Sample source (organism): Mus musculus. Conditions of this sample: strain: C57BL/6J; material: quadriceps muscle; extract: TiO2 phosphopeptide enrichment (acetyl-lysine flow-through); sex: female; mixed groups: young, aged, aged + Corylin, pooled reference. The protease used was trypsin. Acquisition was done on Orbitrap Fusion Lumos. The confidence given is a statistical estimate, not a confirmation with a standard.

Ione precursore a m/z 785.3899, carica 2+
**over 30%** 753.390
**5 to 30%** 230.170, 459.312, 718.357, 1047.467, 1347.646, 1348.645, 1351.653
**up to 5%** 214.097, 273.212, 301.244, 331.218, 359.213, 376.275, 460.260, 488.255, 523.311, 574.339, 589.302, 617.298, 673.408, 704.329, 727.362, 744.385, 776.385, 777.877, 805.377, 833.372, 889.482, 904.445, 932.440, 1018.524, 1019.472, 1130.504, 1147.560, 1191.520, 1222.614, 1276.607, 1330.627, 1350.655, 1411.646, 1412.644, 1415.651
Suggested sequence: (tmt)-EQ(deam)ESEVDM(ox)K(tmt)
Confidence: confident, 99%
Next best: nothing close
Modified residues: a TMT 6/10/11-plex tag on the N-terminus, deamidation on Q2, oxidation on M8 and a TMT 6/10/11-plex tag on K9 | Chemical formula: C59[13C]8H110N12[15N]2O26S | Bonds covered: 8 of 8
Annotation:
y1+ 376.275
y2+ 523.311
b1+ 359.213
b2+ 488.255
b3+ 617.298
b4+ 704.329
b5+ 833.372
b6+ 932.440
b7+ 1047.467
y2-CH4SO+ 459.312
y3-CH4SO+ 574.339
y4-CH4SO+ 673.408
y6-CH4SO+ 889.482
y7-CH4SO+ 1018.524
y8-CH4SO+ 1147.560
b8-CH4SO+ 1130.504
a1+ 331.218
a2+ 460.260
a3+ 589.302
a5+ 805.377
a6+ 904.445
a7+ 1019.472
precursor-CH4SO++ 753.390
precursor-H2O++ 776.385
intact tag 230.170